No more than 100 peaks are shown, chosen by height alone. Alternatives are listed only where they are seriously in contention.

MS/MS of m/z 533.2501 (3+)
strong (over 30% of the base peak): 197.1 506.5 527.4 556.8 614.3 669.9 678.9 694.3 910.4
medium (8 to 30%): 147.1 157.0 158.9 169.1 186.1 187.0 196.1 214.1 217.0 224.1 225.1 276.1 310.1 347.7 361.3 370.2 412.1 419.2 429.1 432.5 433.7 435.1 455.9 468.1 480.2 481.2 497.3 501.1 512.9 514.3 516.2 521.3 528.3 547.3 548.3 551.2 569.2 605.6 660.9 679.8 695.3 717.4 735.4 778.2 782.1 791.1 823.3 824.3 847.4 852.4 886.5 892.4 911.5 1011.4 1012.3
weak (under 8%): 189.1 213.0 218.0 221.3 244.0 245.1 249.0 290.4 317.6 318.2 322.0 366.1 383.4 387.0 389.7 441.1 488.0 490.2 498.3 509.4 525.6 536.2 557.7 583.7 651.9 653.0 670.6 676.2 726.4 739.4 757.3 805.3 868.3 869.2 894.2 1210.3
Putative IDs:
- QIEDTTSEFDREK (confidence 99%)
Mass error: +1.1 ppm | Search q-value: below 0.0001 | Protein match: Chaperonin GroEL (groEL, D6GT67) | Organism: Filifactor alocis | Measured neutral mass: 1596.728 Da
Ions assigned: y1 at 147.1, a2 at 214.1, b2-H2O at 224.1, y2 at 276.1, y5 2+ at 347.7, y6 2+ at 412.1, y7 2+ at 455.9, b4-H2O at 468.1, y8 2+ at 506.5, parent-H2O 3+ at 527.4, y4 at 547.3, y9 2+ at 556.8, b5-H2O at 569.2, b10 2+ at 583.7, y10 2+ at 614.3, y11-H2O 2+ at 669.9, y11 2+ at 678.9, y5 at 694.3, y5 M+1 at 695.3, b12-H2O 2+ at 717.4, y12 2+ at 735.4, b7-H2O at 757.3, y6 at 823.3, y6 M+1 at 824.3, y7 at 910.4, y7 M+1 at 911.5, y8 at 1011.4, y8 M+1 at 1012.3

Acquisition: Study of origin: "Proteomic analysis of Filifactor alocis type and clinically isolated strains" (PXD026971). The biological source of the sample is Filifactor alocis. The study compares the whole proteomes of a Filifactor alocis reference strain and nine clinical oral isolates by label-free quantification, in triplicate cultures per strain. Strains carrying the RTX toxin gene ftxA are compared with strains lacking it. Enzymatic digestion was performed using trypsin. MS2 spectra: HCD, acquired on Orbitrap Fusion. Fragments were measured at unit resolution, so match them within 0.5 m/z.